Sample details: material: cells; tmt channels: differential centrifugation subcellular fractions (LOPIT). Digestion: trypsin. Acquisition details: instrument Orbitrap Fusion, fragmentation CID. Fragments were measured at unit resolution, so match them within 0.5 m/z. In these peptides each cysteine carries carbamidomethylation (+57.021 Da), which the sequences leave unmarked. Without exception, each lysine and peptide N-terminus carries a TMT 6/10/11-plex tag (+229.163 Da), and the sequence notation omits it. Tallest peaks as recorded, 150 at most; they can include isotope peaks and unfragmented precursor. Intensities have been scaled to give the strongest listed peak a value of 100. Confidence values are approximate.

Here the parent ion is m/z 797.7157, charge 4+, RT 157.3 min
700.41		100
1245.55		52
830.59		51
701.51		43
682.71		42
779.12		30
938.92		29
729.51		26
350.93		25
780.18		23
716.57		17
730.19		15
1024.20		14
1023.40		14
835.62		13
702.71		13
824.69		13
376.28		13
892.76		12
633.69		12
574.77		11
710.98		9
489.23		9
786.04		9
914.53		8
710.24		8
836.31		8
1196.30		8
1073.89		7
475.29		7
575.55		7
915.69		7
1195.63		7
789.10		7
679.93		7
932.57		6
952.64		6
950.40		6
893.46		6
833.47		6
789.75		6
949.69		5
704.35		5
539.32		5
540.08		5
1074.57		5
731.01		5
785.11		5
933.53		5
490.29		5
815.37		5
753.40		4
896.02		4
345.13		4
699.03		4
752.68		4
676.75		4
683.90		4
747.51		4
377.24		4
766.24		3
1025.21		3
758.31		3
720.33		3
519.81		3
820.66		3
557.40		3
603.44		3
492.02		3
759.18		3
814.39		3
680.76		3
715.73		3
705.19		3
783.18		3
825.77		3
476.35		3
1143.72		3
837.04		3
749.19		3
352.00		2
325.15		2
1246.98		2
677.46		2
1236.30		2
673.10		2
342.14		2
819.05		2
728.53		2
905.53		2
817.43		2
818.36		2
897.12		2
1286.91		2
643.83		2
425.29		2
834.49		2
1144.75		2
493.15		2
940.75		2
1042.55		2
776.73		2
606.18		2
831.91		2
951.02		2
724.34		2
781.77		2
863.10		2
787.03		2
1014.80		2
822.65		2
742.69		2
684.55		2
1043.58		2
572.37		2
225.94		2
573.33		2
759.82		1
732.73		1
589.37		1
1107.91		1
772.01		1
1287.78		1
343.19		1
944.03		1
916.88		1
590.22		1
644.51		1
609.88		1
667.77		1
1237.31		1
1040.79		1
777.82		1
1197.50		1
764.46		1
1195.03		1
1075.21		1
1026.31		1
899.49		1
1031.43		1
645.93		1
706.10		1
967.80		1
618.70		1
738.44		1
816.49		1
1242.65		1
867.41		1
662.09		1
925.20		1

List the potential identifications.
KDFEVAPLVVLNNFTQDVPQVK
Posterior probability: 99%
Competing matches: none

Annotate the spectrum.
350.93 → y4 2+
376.28 → y1
377.24 → y1 isotope
475.29 → y2
476.35 → y2 isotope
574.77 → b6 2+
603.44 → y3
679.93 → b8 2+
700.41 → y4
701.51 → y4 isotope
729.51 → b9 2+
779.12 → b10 2+
835.62 → b11 2+
892.76 → b12 2+
914.53 → y6
949.69 → b13 2+
1023.40 → b14 2+
1143.72 → y8
1144.75 → y8 isotope
1245.55 → b7

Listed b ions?
b6, b7, b8, b9, b10, b11, b12, b13 and b14.

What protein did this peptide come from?
Brix domain (PAPYR_10526, A0ABQ8U9Y7), residues 130 to 151.

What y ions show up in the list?
y1, y2, y3, y4, y6 and y8.